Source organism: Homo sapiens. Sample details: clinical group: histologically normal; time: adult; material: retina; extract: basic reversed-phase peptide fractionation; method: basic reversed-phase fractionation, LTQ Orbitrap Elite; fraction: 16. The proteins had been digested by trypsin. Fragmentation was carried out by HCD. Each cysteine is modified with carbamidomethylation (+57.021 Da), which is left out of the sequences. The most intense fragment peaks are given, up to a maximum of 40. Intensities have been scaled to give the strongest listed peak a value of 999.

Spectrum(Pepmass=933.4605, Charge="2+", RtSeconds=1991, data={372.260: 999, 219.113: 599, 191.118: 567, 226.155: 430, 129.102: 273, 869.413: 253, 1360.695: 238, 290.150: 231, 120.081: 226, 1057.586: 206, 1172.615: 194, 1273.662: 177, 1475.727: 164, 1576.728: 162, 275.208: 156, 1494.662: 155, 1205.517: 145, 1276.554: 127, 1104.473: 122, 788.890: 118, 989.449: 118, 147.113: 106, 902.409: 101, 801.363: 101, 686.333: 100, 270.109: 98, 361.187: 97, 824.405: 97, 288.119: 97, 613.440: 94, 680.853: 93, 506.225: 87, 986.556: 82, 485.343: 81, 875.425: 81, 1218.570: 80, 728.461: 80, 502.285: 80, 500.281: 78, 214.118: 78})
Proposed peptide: AFATDSTDAEEDKIPKK - 0.99
Modified residues: none
Chemical formula: C80H128N20O31
Mass error: +0.5 ppm
Explained intensity: 77%
Bonds covered: 14 of 16
Protein match: S-arrestin (SAG, P10523)
Location: 155-171
Organism: Homo sapiens
Precursor neutral mass: 1864.906 Da
Order taken from the database: A1-F2
Annotation: 147.113 -> y1 | 275.208 -> y2 | 372.260 -> y3 | 485.343 -> y4 | 613.440 -> y5 | 728.461 -> y6 | 986.556 -> y8 | 1057.586 -> y9 | 1172.615 -> y10 | 1273.662 -> y11 | 1360.695 -> y12 | 680.853 -> y12++ | 1475.727 -> y13 | 788.890 -> y14++ | 824.405 -> y15++ | 219.113 -> b2 | 290.150 -> b3 | 506.225 -> b5 | 1494.662 -> b14 | 129.102 -> y1-H2O | 191.118 -> a2 | 226.155 -> int. PK | 270.109 -> int. ATD-H2O | 288.119 -> int. ATD | 120.081 -> imm F